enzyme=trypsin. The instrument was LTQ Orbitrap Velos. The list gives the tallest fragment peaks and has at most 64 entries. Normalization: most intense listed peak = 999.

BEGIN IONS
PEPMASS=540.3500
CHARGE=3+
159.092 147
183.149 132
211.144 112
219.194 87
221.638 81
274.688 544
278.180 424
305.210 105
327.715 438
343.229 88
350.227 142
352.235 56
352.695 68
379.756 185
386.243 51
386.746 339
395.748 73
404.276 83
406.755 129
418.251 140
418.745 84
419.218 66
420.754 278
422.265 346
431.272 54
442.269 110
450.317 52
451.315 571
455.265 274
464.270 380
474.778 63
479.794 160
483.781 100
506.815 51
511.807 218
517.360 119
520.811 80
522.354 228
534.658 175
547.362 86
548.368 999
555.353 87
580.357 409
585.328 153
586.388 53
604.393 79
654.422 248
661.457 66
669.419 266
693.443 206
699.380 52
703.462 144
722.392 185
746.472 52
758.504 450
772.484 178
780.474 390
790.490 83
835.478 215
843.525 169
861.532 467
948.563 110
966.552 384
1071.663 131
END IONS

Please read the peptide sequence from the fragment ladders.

The precursor ion (m/z 540.3500, charge 3+) has a neutral mass of 1618.028 Da.

Series: y; read from: C-terminus; start: water plus a proton (19.018):
y1 451.315: +432.297 = K(+304.21)
y2 548.368: +97.053 = P
y3 661.457: +113.089 = L/I
y4 758.504: +97.047 = P
Going from the last y ion to the whole peptide (MH+): 860.53 = residues left unassigned

Starting from a proton (1.007), the b series reads from the N-terminus:
b1 404.276: +403.269 = V with the terminal +304.21
b2 517.360: +113.084 = L/I
b3 604.393: +87.033 = S
b4 703.462: +99.069 = V
b5 790.490: +87.028 = S
b6 861.532: +71.042 = A
b8 1071.663: +210.131 = a gap, perhaps L/I + P
Delta mass, final b ion to full peptide (MH+ minus water): 529.36 = a gap, perhaps K(+304.21) + P

Peptide match (itraq8)-VLSVSAPLPK(itraq8); calc. mass 1618.028 Da. Telling L from I takes more than these masses.

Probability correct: 99%
Explained peaks: y1 = 451.315; y2 = 548.368; y2++ = 274.688; y3 = 661.457; y4 = 758.504; y4++ = 379.756; b1 = 404.276; b2 = 517.360; b3 = 604.393; b4 = 703.462; b5 = 790.490; b6 = 861.532; b8 = 1071.663; b3-H2O = 586.388; b5-H2O = 772.484; b6-H2O = 843.525; whole tag = 305.210